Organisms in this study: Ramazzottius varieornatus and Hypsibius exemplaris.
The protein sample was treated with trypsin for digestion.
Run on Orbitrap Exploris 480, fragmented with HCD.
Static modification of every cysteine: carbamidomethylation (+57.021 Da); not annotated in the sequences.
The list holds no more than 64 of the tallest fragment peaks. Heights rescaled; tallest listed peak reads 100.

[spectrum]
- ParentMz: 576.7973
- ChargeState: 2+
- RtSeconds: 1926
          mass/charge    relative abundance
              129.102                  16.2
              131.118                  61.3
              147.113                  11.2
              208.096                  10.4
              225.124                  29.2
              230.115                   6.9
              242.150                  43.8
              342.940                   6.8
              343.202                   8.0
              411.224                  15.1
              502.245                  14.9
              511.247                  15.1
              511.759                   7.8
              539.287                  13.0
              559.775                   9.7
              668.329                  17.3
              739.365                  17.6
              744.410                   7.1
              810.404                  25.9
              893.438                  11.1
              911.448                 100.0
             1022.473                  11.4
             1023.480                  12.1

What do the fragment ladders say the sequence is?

Neutral precursor mass: 1151.580 Da, from m/z 576.7973 at charge 2+.

y ladder from the C-terminus, baseline water + proton = 19.018:
y1 147.113: +128.095 = K
y3 411.224: +264.111 = a gap that fits T + Y (order open)
y4 539.287: +128.063 = Q
y5 668.329: +129.042 = E
y6 739.365: +71.036 = A
y7 810.404: +71.039 = A
y8 911.448: +101.044 = T
Gap between the last y ion and the whole peptide (MH+): 241.14 = a gap that fits L/I + Q (order open)

The b ions, taken from the N-terminus, build up from a proton (1.007):
b2 242.150: +241.143 = a gap that fits L/I + Q (order open)
b3 343.202: +101.052 = T

That gives <gap 241.143>TAAEQ<gap 264.111>K; these steps do not settle the rest.

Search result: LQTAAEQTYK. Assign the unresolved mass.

LQ accounts for the 241.143 gap (calc. 241.143).
TY accounts for the 264.111 gap (calc. 264.111).
The whole peptide comes to 1151.582 Da, against 1151.580 measured.

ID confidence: firm
Ion assignments: y1-H2O = 129.102, y1 = 147.113, b2-NH3 = 225.124, int(QT) = 230.115, b2 = 242.150, b3 = 343.202, y3 = 411.224, y9-H2O²⁺ = 511.247, y4 = 539.287, y5 = 668.329, y6 = 739.365, y7 = 810.404, y8-H2O = 893.438, y8 = 911.448, y9-NH3 = 1022.473, y9-NH3 isotope = 1023.480